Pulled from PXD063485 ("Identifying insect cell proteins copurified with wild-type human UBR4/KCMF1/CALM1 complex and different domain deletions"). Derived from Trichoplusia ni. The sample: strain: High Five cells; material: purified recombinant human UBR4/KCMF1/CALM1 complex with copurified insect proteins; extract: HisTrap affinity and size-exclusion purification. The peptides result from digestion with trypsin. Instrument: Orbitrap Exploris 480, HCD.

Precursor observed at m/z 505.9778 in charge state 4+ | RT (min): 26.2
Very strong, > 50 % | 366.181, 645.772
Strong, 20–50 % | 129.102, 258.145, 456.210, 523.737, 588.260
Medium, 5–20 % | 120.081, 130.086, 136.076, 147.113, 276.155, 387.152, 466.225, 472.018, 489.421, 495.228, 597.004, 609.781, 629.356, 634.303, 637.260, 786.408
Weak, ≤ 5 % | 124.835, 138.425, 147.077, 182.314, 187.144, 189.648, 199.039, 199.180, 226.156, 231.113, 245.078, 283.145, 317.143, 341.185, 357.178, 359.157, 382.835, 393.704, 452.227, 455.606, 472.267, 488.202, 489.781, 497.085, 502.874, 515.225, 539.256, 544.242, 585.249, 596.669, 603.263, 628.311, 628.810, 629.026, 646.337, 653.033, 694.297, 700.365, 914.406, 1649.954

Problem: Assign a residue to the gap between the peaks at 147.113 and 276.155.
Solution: The residue mass of glutamate (E) is 129.043, which matches the gap of 129.042.

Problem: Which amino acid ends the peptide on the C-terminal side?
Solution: Lysine (K)

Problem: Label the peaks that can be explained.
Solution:
- 147.11: y1 +K
- 276.16: y2 +E
- 634.30: y5 +KDD
- 366.18: y6++ +P
- 466.23: b8++
- 523.74: b9++ +D
- 588.26: b10++ +E
- 645.77: b11++ +D
- 694.30: b12++ +P
- 544.24: b14+++ +KD
- 129.10: y1-H2O
- 130.09: y1-NH3
- 258.15: y2-H2O
- 488.20: y4-H2O
- 357.18: y6-H2O++
- 914.41: b8-NH3
- 515.23: b9-NH3++
- 637.26: b11-NH3++
- 226.16: int(PK)
- 245.08: int(DE)
- 359.16: int(KDD)
- 456.21: int(DPKD)
- 585.25: int(PKDDE)

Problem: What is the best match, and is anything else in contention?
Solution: DGERRMSVDEDPKDDEK
Assignment confidence: very high